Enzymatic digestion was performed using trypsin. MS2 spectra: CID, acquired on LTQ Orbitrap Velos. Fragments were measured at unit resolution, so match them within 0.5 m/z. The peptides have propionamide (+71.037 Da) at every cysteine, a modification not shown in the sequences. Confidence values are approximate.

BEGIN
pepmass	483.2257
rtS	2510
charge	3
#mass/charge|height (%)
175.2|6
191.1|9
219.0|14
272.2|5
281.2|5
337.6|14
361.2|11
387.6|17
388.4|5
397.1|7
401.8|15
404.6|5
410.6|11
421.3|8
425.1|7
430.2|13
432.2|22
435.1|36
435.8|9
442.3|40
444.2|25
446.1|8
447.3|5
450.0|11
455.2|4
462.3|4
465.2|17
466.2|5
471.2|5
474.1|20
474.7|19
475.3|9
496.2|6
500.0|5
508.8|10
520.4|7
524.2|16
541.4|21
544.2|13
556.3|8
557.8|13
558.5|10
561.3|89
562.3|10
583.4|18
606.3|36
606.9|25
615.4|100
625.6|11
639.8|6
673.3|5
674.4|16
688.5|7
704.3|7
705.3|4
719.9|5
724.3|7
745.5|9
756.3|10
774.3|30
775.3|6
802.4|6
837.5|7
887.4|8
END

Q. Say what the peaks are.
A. [(615.4, "y(10) 2+"), (561.3, "y(4)"), (606.3, "y(10)-H2O 2+"), (435.1, "b(8)-H2O 2+"), (774.3, "b(7)"), (444.2, "b(4) or b(8) 2+"), (432.2, "y(3)"), (387.6, "b(7) 2+"), (674.4, "y(5)"), (219.0, "b(2)"), (557.8, "y(9)-H2O 2+"), (544.2, "b(10) 2+ or y(4)-NH3"), (361.2, "y(2)"), (508.8, "b(9) 2+"), (562.3, "y(4) 13C"), (756.3, "b(7)-H2O"), (191.1, "a(2)"), (887.4, "b(8)"), (175.2, "y(1)"), (281.2, "y(4) 2+"), (673.3, "b(6)")]

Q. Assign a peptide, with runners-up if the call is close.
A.
1) SMPQNDTIEAWR, probability 99%

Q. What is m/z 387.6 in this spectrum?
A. The signal at m/z 387.6 corresponds to b(7) 2+, namely the first 7 residues (SMPQNDT), charge 2+.

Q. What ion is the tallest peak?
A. The peak at m/z 615.4 is the ion y(10) 2+, which here means the last 10 residues (PQNDTIEAWR), charge 2+.